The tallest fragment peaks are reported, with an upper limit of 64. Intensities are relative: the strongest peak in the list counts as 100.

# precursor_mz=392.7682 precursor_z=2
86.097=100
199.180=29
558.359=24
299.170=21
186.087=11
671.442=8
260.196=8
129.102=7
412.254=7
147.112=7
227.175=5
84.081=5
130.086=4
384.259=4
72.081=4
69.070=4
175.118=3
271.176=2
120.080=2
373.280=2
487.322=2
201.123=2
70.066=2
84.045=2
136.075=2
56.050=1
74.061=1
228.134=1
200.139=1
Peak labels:
| m/z | ion |
|---|---|
| 147.112 | y1 |
| 260.196 | y2 |
| 373.280 | y3 |
| 487.322 | y4 |
| 558.359 | y5 |
| 671.442 | y6 |
| 227.175 | b2 |
| 412.254 | b4 |
| 129.102 | y1-18 |
| 130.086 | y1-17 |
| 199.180 | a2 |
| 384.259 | a4 |
| 186.087 | int. AN |
| 200.139 | int. NI-28 |
| 228.134 | int. NI |
| 299.170 | int. IAN |
| 84.081 | imm(K-17) |
| 86.097 | imm(L/I) |
Possible identities:
1. IIANIIK (0.40)
2. IIANLIK (0.40)
3. ILANILK (0.15)
These differ only by I and L, which have the same mass.

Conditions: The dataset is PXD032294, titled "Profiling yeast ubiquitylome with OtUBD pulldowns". The sample originates from Saccharomyces cerevisiae. Conditions of this sample: material: whole cell lysate, affinity pulldown eluate; medium: YPD; time: mid-exponential phase. Cleaved with trypsin. Instrument = Q Exactive.